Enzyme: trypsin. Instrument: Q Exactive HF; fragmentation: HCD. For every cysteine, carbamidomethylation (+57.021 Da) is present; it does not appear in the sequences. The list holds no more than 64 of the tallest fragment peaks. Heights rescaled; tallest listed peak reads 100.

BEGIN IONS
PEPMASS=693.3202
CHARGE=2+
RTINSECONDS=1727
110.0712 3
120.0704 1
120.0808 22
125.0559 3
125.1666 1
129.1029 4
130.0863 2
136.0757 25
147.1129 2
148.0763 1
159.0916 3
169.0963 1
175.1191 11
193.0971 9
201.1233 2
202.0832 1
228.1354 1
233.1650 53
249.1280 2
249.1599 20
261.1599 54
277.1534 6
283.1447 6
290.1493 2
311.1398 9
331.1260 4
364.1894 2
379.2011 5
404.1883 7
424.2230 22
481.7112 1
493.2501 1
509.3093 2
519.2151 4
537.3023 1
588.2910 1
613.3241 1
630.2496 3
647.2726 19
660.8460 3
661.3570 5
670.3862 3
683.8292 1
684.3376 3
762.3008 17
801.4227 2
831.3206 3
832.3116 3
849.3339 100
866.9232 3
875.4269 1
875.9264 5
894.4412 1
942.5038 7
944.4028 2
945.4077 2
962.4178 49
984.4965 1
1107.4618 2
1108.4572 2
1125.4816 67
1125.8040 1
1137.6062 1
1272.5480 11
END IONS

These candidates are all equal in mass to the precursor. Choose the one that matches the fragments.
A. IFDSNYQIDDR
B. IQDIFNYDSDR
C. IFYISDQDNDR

(C)
Series b and y, matched ions: 5 for A, 4 for B and 14 for C.

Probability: 0.99
Peak assignments: [(175.1191, "y1"), (290.1493, "y2"), (404.1883, "y3"), (519.2151, "y4"), (647.2726, "y5"), (762.3008, "y6"), (849.3339, "y7"), (962.4178, "y8"), (481.7112, "y8²⁺"), (1125.4816, "y9"), (1272.5480, "y10"), (261.1599, "b2"), (424.2230, "b3"), (537.3023, "b4"), (630.2496, "y5-NH3"), (831.3206, "y7-H2O"), (832.3116, "y7-NH3"), (944.4028, "y8-H2O"), (1107.4618, "y9-H2O"), (1108.4572, "y9-NH3"), (233.1650, "a2"), (509.3093, "a4"), (201.1233, "int(IS)"), (249.1599, "int(YI-CO)"), (277.1534, "int(YI)"), (283.1447, "int(FY-CO)"), (311.1398, "int(FY)"), (331.1260, "int(SDQ)"), (364.1894, "int(YIS)"), (120.0808, "imm F"), (136.0757, "imm Y"), (945.4077, "y8-H2O M+1")]